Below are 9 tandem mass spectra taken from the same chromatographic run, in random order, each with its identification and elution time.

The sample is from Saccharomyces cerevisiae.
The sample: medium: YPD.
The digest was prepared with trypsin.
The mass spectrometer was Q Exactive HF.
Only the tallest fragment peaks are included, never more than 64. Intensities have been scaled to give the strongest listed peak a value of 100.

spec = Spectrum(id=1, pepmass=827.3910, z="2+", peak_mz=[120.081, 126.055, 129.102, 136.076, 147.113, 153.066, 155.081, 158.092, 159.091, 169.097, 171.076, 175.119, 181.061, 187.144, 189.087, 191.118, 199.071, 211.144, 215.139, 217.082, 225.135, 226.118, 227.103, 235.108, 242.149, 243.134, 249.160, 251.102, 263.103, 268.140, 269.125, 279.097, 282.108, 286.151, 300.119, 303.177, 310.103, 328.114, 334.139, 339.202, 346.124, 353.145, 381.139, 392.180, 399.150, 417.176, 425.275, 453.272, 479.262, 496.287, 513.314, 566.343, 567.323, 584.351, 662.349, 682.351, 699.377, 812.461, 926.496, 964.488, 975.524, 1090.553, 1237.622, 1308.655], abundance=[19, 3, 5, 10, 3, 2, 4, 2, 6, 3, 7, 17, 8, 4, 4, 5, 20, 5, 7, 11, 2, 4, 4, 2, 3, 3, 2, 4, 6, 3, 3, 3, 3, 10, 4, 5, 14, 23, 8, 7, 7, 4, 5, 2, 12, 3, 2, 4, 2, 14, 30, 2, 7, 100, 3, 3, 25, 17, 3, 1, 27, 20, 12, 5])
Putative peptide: ESEAFDYLDAPIQR
Estimated probability: 99%
Other possibilities: none in contention
Peak labels: imm F at 120.08, imm Y at 136.08, y1-NH3 at 158.09, AP internal at 169.10, y1 at 175.12, a2 at 189.09, b2-H2O at 199.07, PI internal at 211.14, b2 at 217.08, FD-CO internal at 235.11, IQ internal at 242.15, DY-CO internal at 251.10, FD internal at 263.10, DY internal at 279.10, y2-NH3 at 286.15, y2 at 303.18, b3-H2O at 328.11, AFD internal at 334.14, PIQ internal at 339.20, b3 at 346.12, DYL internal at 392.18, b4-H2O at 399.15, y8-H2O++ at 479.26, y4-NH3 at 496.29, y4 at 513.31, y5-NH3 at 567.32, y5 at 584.35, y6-NH3 at 682.35, y6 at 699.38, y7 at 812.46, y8 at 975.52, y9 at 1090.55, y10 at 1237.62, y11 at 1308.66
Retention time: 77.1 min

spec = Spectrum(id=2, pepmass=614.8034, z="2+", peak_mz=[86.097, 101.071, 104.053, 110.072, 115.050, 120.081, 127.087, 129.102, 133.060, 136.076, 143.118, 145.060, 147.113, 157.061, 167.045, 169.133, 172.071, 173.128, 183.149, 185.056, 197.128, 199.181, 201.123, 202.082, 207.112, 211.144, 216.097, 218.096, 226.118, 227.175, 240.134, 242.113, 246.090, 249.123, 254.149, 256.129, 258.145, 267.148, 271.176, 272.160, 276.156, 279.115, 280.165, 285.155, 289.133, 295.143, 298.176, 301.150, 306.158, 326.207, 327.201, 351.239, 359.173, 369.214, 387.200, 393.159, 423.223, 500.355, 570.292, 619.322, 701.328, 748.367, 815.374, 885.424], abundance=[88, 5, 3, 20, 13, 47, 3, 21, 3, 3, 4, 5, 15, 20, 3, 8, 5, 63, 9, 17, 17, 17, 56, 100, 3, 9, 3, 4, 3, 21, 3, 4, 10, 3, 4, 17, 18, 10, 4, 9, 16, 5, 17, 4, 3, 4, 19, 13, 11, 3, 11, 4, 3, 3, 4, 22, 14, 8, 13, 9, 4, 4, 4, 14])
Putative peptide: SNVINMFFEK
Estimated probability: 99%
Other possibilities: none in contention
Peak labels: imm L/I at 86.10, imm M at 104.05, imm F at 120.08, y1-H2O at 129.10, y1 at 147.11, b2-NH3 at 185.06, b2 at 202.08, y2-H2O at 258.15, y2 at 276.16, b3 at 301.15, NVI internal at 327.20, INM internal at 359.17, NMF internal at 393.16, y3 at 423.22, y4 at 570.29, y5 at 701.33, y6 at 815.37
Retention time: 81.5 min

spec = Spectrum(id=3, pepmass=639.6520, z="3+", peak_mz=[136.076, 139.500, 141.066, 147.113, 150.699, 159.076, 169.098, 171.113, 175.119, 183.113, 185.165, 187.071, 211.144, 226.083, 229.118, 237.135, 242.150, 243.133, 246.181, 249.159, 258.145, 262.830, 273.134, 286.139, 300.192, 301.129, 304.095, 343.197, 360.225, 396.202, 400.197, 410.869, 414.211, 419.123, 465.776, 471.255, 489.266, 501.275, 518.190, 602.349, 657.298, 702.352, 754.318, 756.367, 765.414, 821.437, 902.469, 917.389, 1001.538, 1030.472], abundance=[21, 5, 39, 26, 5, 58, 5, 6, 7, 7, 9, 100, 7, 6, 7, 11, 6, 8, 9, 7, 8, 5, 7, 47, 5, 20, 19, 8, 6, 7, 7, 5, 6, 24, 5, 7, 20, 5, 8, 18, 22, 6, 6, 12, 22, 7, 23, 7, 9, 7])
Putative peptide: GEVLDGMDVVHYIENVK
Estimated probability: 99%
Other possibilities: none in contention
Peak labels: imm Y at 136.08, y1 at 147.11, a2 at 159.08, b2 at 187.07, EV internal at 229.12, VH internal at 237.14, IE internal at 243.13, y2 at 246.18, a3 at 258.15, HY-CO internal at 273.13, b3 at 286.14, HY internal at 301.13, DGM internal at 304.10, y3-NH3 at 343.20, y3 at 360.23, VHY internal at 400.20, HYI internal at 414.21, DGMD internal at 419.12, y4-H2O at 471.26, y4 at 489.27, y8++ at 501.28, y5 at 602.35, y12++ at 702.35, y6 at 765.41, y7 at 902.47, y8 at 1001.54
Retention time: 90.3 min

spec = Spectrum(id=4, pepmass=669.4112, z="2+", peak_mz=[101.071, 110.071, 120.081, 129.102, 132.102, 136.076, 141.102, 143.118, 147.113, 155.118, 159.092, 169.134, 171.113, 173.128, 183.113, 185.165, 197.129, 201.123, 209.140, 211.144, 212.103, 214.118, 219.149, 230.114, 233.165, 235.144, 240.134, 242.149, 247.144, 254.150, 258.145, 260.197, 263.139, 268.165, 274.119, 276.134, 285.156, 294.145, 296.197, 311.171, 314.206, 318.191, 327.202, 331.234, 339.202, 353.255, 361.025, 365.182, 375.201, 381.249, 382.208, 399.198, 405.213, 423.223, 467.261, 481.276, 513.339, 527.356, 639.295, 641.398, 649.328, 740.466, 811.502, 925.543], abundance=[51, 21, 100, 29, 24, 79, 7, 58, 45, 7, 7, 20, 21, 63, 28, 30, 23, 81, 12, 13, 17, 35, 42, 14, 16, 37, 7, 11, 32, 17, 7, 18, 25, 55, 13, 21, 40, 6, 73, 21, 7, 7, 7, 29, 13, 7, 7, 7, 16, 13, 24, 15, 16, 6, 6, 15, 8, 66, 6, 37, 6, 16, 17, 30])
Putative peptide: ISIVNAVNPVAIK
Estimated probability: 99%
Other possibilities: none in contention
Peak labels: y1-H2O at 129.10, y1 at 147.11, a2 at 173.13, b2-H2O at 183.11, b2 at 201.12, y2 at 260.20, PVA internal at 268.17, VNA internal at 285.16, b3-H2O at 296.20, VNP internal at 311.17, b3 at 314.21, IVN internal at 327.20, y3 at 331.23, PVAI internal at 381.25, AVNP internal at 382.21, NAVN internal at 399.20, y5 at 527.36, y6 at 641.40, y7 at 740.47, y8 at 811.50, y9 at 925.54
Retention time: 72.7 min

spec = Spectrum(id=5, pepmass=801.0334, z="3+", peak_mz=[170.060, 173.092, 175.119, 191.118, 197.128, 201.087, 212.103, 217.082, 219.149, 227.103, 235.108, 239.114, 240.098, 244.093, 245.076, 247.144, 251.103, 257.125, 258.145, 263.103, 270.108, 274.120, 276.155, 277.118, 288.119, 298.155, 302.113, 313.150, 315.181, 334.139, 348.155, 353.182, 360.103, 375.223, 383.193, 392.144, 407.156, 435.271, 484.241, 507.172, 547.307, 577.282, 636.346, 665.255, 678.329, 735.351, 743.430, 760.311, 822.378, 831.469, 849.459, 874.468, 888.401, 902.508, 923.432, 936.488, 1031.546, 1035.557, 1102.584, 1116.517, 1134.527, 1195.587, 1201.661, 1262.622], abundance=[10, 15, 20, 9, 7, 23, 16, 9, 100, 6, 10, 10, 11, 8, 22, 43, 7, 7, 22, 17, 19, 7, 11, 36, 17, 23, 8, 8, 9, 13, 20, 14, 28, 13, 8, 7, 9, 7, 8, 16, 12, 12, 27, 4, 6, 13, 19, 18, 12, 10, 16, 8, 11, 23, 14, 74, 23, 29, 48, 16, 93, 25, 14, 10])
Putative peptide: VFEAFDEDWKPNTSGTSDVEK
Estimated probability: 99%
Other possibilities: none in contention
Peak labels: a2 at 219.15, b2 at 247.14, y2-H2O at 258.15, y2 at 276.16, PNT internal at 313.15, AFD internal at 334.14, FEA internal at 348.16, DED internal at 360.10, y3 at 375.22, FDE internal at 392.14, FDED internal at 507.17, y5 at 577.28, y6 at 678.33, y7 at 735.35, y8 at 822.38, y9 at 923.43, y11-H2O at 1116.52, y11 at 1134.53, y12 at 1262.62
Retention time: 68.3 min

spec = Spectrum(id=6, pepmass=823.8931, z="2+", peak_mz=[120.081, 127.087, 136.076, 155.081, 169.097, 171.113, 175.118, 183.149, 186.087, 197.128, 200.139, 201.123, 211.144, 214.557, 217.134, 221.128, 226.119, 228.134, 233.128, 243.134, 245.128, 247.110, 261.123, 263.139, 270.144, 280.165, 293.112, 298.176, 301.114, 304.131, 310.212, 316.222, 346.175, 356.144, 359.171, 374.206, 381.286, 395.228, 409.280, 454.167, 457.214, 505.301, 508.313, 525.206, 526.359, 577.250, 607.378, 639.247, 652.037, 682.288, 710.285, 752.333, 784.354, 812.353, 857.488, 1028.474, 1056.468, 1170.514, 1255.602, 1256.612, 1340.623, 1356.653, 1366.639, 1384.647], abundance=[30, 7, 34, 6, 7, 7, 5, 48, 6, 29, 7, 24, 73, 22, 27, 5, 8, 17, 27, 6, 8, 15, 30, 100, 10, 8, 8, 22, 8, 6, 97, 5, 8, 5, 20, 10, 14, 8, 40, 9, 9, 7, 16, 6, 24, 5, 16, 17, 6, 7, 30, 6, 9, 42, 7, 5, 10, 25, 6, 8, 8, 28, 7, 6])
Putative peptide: ANDRPEEPFNLTPF
Estimated probability: 99%
Other possibilities: none in contention
Peak labels: imm F at 120.08, b2 at 186.09, y2-H2O at 245.13, y2 at 263.14, b3 at 301.11, y3-H2O at 346.18, PEE internal at 356.14, PFN internal at 359.17, b4 at 457.21, b10-NH3++ at 577.25, a7 at 784.35, b7 at 812.35, a9 at 1028.47, b9 at 1056.47, b10 at 1170.51, a12 at 1356.65, b12-H2O at 1366.64, b12 at 1384.65
Retention time: 87.4 min

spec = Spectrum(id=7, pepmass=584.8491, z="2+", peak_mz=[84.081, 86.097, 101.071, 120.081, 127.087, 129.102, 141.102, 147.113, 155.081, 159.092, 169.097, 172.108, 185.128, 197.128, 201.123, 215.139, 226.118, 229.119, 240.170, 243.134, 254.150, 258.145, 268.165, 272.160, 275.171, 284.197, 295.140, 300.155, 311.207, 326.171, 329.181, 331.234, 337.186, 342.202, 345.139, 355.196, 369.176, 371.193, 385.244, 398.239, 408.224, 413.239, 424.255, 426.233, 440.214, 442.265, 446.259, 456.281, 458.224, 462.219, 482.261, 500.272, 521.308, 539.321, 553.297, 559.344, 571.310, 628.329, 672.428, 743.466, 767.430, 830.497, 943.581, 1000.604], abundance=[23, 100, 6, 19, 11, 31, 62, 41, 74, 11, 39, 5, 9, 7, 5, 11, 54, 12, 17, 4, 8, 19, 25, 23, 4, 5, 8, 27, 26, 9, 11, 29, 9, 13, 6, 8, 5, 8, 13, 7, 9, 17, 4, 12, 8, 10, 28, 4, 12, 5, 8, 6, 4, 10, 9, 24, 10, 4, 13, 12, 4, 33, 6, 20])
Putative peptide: APGLSAIIDALK
Estimated probability: 99%
Other possibilities: none in contention
Peak labels: imm K-NH3 at 84.08, imm L/I at 86.10, PG-CO internal at 127.09, y1-H2O at 129.10, a2 at 141.10, y1 at 147.11, PG internal at 155.08, b2 at 169.10, AI internal at 185.13, LS internal at 201.12, b3 at 226.12, ID internal at 229.12, LSA-H2O internal at 254.15, GLS internal at 258.15, PGL internal at 268.17, LSA internal at 272.16, IDA internal at 300.16, GLSA internal at 329.18, y3 at 331.23, IID internal at 342.20, PGLS internal at 355.20, LSAI internal at 385.24, a5 at 398.24, b5-H2O at 408.22, AIID internal at 413.24, b5 at 426.23, y4 at 446.26, PGLSAI internal at 539.32, y5 at 559.34, y6 at 672.43, y7 at 743.47, y8 at 830.50, y9 at 943.58, y10 at 1000.60
Retention time: 93.9 min

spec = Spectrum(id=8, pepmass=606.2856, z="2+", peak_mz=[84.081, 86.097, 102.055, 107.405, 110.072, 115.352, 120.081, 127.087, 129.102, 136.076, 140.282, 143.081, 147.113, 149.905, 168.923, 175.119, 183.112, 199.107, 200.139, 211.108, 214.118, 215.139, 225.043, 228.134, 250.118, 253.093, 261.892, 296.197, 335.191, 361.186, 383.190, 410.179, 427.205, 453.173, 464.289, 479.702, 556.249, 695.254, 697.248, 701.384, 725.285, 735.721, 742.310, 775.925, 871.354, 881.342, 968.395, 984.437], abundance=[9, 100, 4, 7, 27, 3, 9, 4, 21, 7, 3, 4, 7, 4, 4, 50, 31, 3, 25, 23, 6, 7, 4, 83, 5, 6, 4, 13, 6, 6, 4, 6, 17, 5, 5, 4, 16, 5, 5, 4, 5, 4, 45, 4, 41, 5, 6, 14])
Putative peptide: INIEGEEHDR
Estimated probability: 99%
Other possibilities: none in contention
Peak labels: imm L/I at 86.10, imm E at 102.06, imm H at 110.07, y1 at 175.12, a2 at 200.14, b2-NH3 at 211.11, b2 at 228.13, HD internal at 253.09, y3-NH3 at 410.18, y3 at 427.21, GEEH internal at 453.17, y4 at 556.25, y6-NH3 at 725.29, y6 at 742.31, y7 at 871.35, y8 at 984.44
Retention time: 28.3 min

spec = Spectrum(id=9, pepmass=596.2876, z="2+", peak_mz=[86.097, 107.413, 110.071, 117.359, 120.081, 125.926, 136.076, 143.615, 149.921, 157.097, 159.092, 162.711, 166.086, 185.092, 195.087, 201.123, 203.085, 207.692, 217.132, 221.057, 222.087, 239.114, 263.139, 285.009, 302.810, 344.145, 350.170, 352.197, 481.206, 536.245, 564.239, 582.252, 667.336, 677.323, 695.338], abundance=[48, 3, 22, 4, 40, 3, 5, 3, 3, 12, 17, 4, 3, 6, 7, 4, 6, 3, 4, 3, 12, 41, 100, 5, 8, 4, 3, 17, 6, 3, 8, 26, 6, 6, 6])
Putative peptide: THLDDIFSPF
Estimated probability: 99%
Other possibilities: none in contention
Peak labels: imm L/I at 86.10, imm H at 110.07, imm F at 120.08, SP-CO internal at 157.10, y1 at 166.09, SP internal at 185.09, b2 at 239.11, y2 at 263.14, LDD internal at 344.15, y3 at 350.17, b3 at 352.20, HLDD internal at 481.21, b5-H2O at 564.24, b5 at 582.25, a6 at 667.34, b6-H2O at 677.32, b6 at 695.34
Retention time: 93.4 min